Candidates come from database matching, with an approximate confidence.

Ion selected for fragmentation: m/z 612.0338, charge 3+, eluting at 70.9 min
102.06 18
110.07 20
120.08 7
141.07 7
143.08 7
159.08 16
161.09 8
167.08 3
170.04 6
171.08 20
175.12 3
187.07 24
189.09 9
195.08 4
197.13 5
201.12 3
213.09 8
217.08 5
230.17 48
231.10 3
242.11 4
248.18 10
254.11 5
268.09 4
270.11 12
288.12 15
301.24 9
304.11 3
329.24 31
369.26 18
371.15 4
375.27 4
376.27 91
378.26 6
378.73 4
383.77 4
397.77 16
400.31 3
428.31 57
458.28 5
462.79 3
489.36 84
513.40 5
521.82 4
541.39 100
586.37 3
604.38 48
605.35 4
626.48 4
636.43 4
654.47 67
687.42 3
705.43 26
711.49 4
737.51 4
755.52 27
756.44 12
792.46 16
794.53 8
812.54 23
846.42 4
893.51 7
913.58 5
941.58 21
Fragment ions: 376.27 y1+ +K[TMT6plex] | 489.36 y2+ +L | 604.38 y3+ +D | 705.43 y4+ +T | 792.46 y5+ +S | 893.51 y6+ +T | 329.24 b1+ +[TMT6plex]-V | 428.31 b2+ +V | 541.39 b3+ +L | 654.47 b4+ +L | 755.52 b5+ +T | 812.54 b6+ +G | 941.58 b7+ +E | 586.37 y3-H2O+ | 687.42 y4-H2O+ | 737.51 b5-H2O+ | 794.53 b6-H2O+ | 301.24 a1+ | 400.31 a2+ | 513.40 a3+ | 626.48 a4+ | 913.58 a7+ | 141.07 internal TG-H2O | 159.08 internal TG | 161.09 internal TS-CO | 171.08 internal TS-H2O | 187.07 internal GE | 189.09 internal TS | 213.09 internal ET-H2O | 217.08 internal TD | 231.10 internal ET | 270.11 internal TGE-H2O | 288.12 internal TGE | 304.11 internal STD | 102.06 immonium E | 230.17 intact tag
ID: [TMT6plex]-VVLLTGETSTDLK[TMT6plex]
Confidence: very high
Runners-up: nothing close
Mods: a TMT 6/10/11-plex tag on the N-terminus and a TMT 6/10/11-plex tag on K13; Elemental formula: C76[13C]8H146N16[15N]2O26; Calculated monoisotopic mass: 1833.0865 Da; Share of listed intensity explained: 83%; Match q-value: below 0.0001; Measured neutral mass: 1833.080 Da; Stretches of unproven order: none

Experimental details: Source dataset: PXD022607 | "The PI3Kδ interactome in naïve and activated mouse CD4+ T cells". Sample source (organism): Mus musculus. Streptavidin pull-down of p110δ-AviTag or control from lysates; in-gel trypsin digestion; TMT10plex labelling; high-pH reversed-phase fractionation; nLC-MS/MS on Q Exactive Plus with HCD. The sample: material: CD4+ T cell blasts; extract: streptavidin affinity purification; mixed: p110δ-AviTag vs control pull-down, unstimulated vs TCR-stimulated. Digestion was done with trypsin. The peptide ions were fragmented by HCD; the mass spectrometer was Q Exactive Plus.